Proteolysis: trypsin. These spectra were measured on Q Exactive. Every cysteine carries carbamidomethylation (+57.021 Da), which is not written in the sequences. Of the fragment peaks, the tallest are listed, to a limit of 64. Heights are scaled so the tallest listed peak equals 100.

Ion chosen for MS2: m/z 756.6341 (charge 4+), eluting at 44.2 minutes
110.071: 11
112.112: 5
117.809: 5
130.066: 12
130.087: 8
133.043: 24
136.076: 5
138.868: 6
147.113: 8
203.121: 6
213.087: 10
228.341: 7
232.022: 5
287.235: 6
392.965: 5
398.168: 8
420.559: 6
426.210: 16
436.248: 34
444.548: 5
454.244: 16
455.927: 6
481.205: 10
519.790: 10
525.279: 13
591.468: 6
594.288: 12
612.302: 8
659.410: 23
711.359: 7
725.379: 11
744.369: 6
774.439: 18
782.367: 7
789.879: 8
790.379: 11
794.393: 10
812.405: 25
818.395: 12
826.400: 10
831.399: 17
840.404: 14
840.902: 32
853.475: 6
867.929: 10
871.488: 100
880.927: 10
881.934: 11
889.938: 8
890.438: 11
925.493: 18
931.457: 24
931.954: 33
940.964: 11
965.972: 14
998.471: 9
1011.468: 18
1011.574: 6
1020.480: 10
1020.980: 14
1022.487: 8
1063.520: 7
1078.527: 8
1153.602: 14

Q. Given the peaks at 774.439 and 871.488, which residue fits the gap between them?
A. Gap 97.049: proline (P), residue mass 97.053.

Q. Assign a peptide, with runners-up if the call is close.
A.
* RPGDVWTLLDQCHTVTCLPDGQTLLK, probability 99%

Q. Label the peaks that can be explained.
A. imm H at 110.071; y1-NH3 at 130.087; imm C(cam) at 133.043; y1 at 147.113; int(PD) at 213.087; int(PDGQ) at 398.168; b4 at 426.210; y8^2 at 436.248; b8-H2O^2 at 454.244; b9^2 at 519.790; b5 at 525.279; int(PDGQTL) at 612.302; y6 at 659.410; b6 at 711.359; y7 at 774.439; b13^2 at 789.879; b13^2 13C at 790.379; b7-H2O at 794.393; b7 at 812.405; b14-H2O^2 at 831.399; b14^2 at 840.404; y8-H2O at 853.475; y8 at 871.488; b15-H2O^2 at 880.927; b15^2 at 889.938; b15^2 13C at 890.438; b8 at 925.493; b16-H2O^2 at 931.457; b16-NH3^2 at 931.954; b17-H2O^2 at 1011.468; b17^2 at 1020.480; b17^2 13C at 1020.980; b10 at 1153.602

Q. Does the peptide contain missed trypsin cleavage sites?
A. None.